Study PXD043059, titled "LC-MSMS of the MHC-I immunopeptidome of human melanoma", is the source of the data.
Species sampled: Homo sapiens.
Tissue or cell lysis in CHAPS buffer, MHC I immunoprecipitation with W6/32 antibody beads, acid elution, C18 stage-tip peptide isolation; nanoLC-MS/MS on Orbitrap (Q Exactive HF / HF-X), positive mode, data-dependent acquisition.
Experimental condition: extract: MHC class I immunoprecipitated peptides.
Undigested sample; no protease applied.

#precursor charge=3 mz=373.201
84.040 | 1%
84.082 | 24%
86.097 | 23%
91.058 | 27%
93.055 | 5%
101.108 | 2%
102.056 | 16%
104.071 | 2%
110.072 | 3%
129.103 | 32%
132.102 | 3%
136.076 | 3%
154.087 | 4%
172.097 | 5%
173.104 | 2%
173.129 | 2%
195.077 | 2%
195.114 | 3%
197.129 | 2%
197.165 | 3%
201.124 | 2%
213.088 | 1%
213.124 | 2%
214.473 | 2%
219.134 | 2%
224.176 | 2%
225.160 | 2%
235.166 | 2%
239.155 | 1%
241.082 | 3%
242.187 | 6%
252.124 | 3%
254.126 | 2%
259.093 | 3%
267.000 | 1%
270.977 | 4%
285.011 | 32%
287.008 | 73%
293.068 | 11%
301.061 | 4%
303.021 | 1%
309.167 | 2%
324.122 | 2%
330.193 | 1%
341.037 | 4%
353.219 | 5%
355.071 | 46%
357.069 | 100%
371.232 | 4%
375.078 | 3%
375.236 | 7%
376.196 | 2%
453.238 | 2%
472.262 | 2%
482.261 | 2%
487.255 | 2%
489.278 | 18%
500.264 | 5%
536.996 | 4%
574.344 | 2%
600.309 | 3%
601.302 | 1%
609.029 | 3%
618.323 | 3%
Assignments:
| m/z | ion |
|---|---|
| 132.102 | y1 |
| 219.134 | y2 |
| 375.236 | y3 |
| 489.278 | y4 |
| 618.323 | y5 |
| 242.187 | b2 |
| 371.232 | b3 |
| 201.124 | y2-18 |
| 600.309 | y5-18 |
| 601.302 | y5-17 |
| 224.176 | b2-18 |
| 225.160 | b2-17 |
| 353.219 | b3-18 |
| 482.261 | b4-18 |
| 101.108 | a1 |
| 84.082 | imm. K-17 |
| 86.097 | imm. L/I |
| 102.056 | imm. E |
What it could be:
  KLEEENRSL - 99%
PTMs: none
Formula: C46H80N14O18
Monoisotopic mass: 1116.5775 Da
Share of listed intensity explained: 23%
Backbone bonds with an ion: 7 of 8
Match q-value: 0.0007
Protein's organism: Homo sapiens
Neutral mass: 1116.581 Da
Order not shown by the fragments: K1-L2